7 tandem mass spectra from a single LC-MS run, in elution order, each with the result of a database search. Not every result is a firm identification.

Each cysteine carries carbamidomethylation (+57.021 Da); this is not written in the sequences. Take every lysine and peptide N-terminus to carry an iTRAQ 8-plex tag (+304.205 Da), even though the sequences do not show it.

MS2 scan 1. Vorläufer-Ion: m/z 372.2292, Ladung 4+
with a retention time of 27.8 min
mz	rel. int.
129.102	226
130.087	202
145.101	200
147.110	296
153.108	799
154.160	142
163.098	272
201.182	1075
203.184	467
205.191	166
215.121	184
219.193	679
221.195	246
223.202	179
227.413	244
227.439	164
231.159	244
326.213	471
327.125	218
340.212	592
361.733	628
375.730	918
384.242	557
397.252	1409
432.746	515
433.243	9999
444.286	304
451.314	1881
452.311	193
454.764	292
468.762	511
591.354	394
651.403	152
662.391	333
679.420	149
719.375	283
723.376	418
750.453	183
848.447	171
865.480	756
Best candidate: RFAADAVK
Certainty: 99%
Calculated monoisotopic mass: 1484.8925 Da; Precursor mass error: -3.2 ppm; Protein's organism: Capra hircus
Fragment assignments: b5(2+) 433.243, y1 451.314, b4(2+) 375.730, b5 865.480, b3(2+) 340.212, b6(2+) 468.762, b2-NH3 591.354, b3-NH3 662.391, b1(2+) 231.159, b4 750.453, b5-NH3 848.447, b3 679.420

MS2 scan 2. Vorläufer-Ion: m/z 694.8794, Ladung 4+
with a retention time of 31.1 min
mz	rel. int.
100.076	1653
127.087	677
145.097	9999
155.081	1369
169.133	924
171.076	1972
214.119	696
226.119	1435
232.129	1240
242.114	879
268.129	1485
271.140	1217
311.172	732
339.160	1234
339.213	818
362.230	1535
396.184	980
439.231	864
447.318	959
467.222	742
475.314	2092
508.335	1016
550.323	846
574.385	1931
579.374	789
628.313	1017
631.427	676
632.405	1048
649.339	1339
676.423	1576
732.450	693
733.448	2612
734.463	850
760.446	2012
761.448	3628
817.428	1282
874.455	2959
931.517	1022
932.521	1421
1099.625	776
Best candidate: GETGPAGRPGEVGPPGPPGPAGEK
Certainty: 60%
Fragment assignments: b7 874.455, b1 362.230, b4 649.339, b6 817.428

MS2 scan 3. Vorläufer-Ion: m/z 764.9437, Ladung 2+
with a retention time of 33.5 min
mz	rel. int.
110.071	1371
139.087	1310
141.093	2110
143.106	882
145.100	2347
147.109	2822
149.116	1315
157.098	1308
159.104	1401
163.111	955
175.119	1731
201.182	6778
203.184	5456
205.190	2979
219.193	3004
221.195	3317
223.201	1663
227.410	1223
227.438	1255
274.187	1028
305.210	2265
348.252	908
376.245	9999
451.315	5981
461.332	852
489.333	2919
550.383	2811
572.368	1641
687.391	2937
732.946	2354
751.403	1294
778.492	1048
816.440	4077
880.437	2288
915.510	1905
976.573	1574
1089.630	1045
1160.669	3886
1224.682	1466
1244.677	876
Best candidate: ALM(+15.99)DEVVK
Certainty: 99%
Calculated monoisotopic mass: 1527.8792 Da; Precursor mass error: -4.1 ppm
Fragment assignments: b1 376.245, y1 451.315, b5-CH4SO 816.440, b4-CH4SO 687.391, b2 489.333, y2 550.383, parent-CH4SO(2+) 732.946, b5 880.437, cleaved tag 305.210, b3-CH4SO 572.368, b4 751.403, y4 778.492, a1 348.252, a2 461.332

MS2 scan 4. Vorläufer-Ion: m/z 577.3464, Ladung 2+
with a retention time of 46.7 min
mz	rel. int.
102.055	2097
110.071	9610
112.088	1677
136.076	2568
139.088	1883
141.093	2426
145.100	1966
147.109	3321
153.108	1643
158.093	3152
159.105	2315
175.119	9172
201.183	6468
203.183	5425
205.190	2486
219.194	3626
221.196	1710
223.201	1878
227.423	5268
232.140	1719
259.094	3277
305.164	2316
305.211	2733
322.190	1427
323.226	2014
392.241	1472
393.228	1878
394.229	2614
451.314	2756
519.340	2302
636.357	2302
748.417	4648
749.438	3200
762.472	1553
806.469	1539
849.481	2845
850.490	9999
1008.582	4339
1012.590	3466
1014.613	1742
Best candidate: TLLEAFR
Certainty: 90%
Calculated monoisotopic mass: 1152.6810 Da; Precursor mass error: -2.4 ppm; Protein's organism: Capra hircus
Fragment assignments: y1 175.119, y1-NH3 158.093, cleaved tag 305.211, y2-NH3 305.164, b2 519.340, Imm-E 102.055, y3 393.228, Imm-R-NH3 112.088, y2 322.190

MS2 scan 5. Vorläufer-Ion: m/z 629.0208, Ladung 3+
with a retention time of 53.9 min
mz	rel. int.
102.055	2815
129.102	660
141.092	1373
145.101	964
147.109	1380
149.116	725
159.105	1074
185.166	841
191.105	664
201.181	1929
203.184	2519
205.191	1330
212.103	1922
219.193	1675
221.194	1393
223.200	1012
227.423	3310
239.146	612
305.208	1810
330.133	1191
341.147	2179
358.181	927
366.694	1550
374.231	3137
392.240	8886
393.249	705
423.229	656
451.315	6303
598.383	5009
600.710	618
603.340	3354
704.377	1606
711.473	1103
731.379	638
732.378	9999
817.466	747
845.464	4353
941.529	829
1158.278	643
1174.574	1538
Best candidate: SPNELVDDLFK
Certainty: 99%
Calculated monoisotopic mass: 1884.0454 Da; Precursor mass error: -2.6 ppm
Fragment assignments: b4 732.378, b1 392.240, y1 451.315, y2 598.383, b5 845.464, b3 603.340, Imm-E 102.055, int(PN) 212.103, cleaved tag 305.208, b8 1174.574, y3 711.473, y5 941.529, a5 817.466

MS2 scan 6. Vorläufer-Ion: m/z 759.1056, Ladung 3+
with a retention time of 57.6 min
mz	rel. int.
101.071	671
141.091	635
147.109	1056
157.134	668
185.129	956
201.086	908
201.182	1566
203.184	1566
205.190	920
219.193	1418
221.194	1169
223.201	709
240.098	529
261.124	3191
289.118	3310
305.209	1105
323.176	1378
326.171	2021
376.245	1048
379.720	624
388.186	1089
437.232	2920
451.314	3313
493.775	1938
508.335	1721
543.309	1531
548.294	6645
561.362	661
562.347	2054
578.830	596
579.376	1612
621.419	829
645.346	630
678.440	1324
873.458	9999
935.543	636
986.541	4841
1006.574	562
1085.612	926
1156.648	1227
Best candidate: AGDPLDLVALAEQVQK
Certainty: 99%
Calculated monoisotopic mass: 2274.3045 Da; Precursor mass error: -4.2 ppm
Fragment assignments: b6 873.458, b3 548.294, b7 986.541, y1 451.314, y2-NH3 562.347, int(DPL) 326.171, y2 579.376, y3 678.440, b9 1156.648, cleaved tag 305.209, b1 376.245, int(AL) 185.129, b8 1085.612, int(AE) 201.086, Imm-Q 101.071, int(AL-CO) 157.134, y2-H2O 561.362, y5 935.543, b4 645.346, y6 1006.574

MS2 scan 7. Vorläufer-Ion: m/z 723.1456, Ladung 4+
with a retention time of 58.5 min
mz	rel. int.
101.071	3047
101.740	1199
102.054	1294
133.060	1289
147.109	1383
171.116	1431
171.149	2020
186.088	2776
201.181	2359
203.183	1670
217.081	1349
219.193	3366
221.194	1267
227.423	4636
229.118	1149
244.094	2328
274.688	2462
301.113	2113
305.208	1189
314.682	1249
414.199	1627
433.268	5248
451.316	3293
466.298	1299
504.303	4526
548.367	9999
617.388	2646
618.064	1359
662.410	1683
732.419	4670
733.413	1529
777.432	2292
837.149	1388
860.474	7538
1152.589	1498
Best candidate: QALDQLSEIGQDVGQLLDNPK
Certainty: 90%
Calculated monoisotopic mass: 2888.5705 Da; Precursor mass error: -5.9 ppm
Fragment assignments: y2 548.367, b5 860.474, b1 433.268, b4 732.419, b2 504.303, y1 451.316, Imm-Q 101.071, int(GQ) 186.088, b3 617.388, y2(2+) 274.688, y4 777.432, int(GQD) 301.113, y3 662.410, int(IGQD) 414.199, int(SE) 217.081, Imm-E 102.054, cleaved tag 305.208, int(LD) 229.118

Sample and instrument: Species sampled: Capra hircus. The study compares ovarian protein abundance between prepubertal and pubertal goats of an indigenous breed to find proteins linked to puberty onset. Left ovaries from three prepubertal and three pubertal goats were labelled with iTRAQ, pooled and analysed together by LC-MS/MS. The sample: strain: Anhui white goat; material: ovary; itraq mix: prepubertal and pubertal ovaries. Protein digestion was performed with trypsin. Instrument = Q Exactive HF.